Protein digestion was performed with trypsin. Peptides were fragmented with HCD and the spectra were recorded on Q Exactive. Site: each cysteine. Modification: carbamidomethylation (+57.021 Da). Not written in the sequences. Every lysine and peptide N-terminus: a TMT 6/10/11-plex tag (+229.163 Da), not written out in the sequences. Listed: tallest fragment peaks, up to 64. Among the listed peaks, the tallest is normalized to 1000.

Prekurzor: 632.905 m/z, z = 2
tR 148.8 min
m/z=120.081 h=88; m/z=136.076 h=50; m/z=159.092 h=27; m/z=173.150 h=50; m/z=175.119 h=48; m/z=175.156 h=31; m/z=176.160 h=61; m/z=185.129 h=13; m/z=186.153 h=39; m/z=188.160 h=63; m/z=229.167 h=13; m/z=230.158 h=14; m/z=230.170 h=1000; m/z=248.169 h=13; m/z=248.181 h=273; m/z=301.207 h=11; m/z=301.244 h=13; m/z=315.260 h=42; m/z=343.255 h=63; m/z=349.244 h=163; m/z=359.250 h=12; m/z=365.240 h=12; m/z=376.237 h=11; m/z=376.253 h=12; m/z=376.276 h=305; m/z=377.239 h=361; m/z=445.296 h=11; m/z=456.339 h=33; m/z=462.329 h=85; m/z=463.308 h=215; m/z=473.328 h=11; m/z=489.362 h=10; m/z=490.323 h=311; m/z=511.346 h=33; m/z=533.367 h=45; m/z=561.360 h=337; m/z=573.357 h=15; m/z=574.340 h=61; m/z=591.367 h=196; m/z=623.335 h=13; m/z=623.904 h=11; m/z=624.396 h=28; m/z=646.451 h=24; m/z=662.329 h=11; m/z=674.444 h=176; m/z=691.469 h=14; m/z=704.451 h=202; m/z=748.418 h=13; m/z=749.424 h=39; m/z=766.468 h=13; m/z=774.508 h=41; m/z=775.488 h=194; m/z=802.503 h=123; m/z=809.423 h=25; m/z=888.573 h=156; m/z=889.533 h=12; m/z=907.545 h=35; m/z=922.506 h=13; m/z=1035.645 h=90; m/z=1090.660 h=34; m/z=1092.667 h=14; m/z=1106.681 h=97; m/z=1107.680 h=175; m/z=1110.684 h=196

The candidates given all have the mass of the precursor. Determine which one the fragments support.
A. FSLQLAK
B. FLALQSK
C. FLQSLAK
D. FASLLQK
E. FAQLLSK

Answer: B, FLALQSK. Matched b and y ions stand at 4 for A, 12 for B, 6 for C, 4 for D and 6 for E.

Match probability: 0.99
Assignments: {"120.081": "imm(F)", "185.129": "internal-LA", "230.170": "tag ion", "349.244": "a1", "359.250": "y1-NH3", "376.276": "y1", "377.239": "b1", "445.296": "y2-H2O", "462.329": "a2", "463.308": "y2", "490.323": "b2", "533.367": "a3", "561.360": "b3", "573.357": "y3-H2O", "574.340": "y3-NH3", "591.367": "y3", "623.904": "prec-H2O++", "624.396": "prec-NH3++", "646.451": "a4", "674.444": "b4", "704.451": "y4", "774.508": "a5", "775.488": "y5", "802.503": "b5", "888.573": "y6", "889.533": "b6"}